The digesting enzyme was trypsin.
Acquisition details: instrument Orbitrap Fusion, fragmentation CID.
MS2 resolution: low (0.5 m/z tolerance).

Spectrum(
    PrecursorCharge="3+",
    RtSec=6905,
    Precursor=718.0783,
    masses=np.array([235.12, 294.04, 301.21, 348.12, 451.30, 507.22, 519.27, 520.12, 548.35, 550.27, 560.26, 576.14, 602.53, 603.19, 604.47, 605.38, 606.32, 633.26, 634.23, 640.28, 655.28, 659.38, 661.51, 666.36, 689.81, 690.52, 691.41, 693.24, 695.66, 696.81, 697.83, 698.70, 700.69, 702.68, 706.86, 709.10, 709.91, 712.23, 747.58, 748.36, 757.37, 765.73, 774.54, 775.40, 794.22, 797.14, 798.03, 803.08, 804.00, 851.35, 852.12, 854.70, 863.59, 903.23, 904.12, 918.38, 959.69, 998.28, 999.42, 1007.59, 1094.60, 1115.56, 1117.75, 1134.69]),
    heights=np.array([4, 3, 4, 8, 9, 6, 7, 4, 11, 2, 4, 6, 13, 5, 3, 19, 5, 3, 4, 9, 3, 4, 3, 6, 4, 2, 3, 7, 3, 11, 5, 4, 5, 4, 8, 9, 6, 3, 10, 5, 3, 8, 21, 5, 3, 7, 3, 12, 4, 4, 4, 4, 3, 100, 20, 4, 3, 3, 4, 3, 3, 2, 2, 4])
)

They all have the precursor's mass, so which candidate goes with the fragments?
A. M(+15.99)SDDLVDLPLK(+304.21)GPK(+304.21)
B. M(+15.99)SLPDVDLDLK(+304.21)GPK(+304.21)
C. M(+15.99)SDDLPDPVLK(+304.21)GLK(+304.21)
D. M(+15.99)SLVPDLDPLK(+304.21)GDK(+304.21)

Final answer: B, M(+15.99)SLPDVDLDLK(+304.21)GPK(+304.21).

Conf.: 99%
Fragment assignments: 235.12 b2, 348.12 b3, 451.30 y1, 548.35 y2, 560.26 b5, 602.53 y11+++, 605.38 y3, 606.32 y3 iso1, 640.28 y12+++, 659.38 b6, 747.58 y8++, 765.73 b11-H2O++ or b11-NH3++, 774.54 b11++, 797.14 y9++, 803.08 b12++, 903.23 y11++, 959.69 y12++, 1115.56 b10